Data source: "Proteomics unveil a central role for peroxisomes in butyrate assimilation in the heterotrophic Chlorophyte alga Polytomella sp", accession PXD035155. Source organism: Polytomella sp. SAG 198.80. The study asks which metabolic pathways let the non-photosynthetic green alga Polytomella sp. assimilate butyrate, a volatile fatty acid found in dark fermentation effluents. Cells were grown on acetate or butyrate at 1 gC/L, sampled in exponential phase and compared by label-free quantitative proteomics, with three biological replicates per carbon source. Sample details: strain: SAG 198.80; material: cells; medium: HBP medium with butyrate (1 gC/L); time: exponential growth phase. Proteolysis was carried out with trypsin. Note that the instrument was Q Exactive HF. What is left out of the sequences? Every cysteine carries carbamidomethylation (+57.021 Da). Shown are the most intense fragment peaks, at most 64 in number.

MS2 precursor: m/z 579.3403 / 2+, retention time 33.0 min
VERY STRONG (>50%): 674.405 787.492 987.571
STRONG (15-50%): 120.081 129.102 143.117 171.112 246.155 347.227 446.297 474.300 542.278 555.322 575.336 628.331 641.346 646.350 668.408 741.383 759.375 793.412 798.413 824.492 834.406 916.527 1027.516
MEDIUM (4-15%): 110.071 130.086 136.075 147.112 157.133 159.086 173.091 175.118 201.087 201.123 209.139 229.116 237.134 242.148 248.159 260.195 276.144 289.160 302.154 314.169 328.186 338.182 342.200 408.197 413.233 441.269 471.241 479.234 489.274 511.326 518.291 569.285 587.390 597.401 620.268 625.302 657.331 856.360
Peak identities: 147.112 = y1 +K | 248.159 = y2 +T | 347.227 = y3 +V | 446.297 = y4 +V | 575.336 = y5 +E | 674.405 = y6 +V | 787.492 = y7 +L | 916.527 = y8 +E | 987.571 = y9 +A | 171.112 = b2 +AV | 242.148 = b3 +A | 129.102 = y1-18 | 130.086 = y1-17 | 143.117 = a2 | 314.169 = AEL internal | 328.186 = VEV internal | 342.200 = ELV internal | 441.269 = LVEV internal | 471.241 = ELVE internal
Best candidate: AVAELVEVVTK - 0.99
Calculated monoisotopic mass: 1156.6703 Da | Matched intensity: 44% | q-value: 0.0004 | Precursor neutral mass: 1156.666 Da | Stretches of unproven order: A1-V2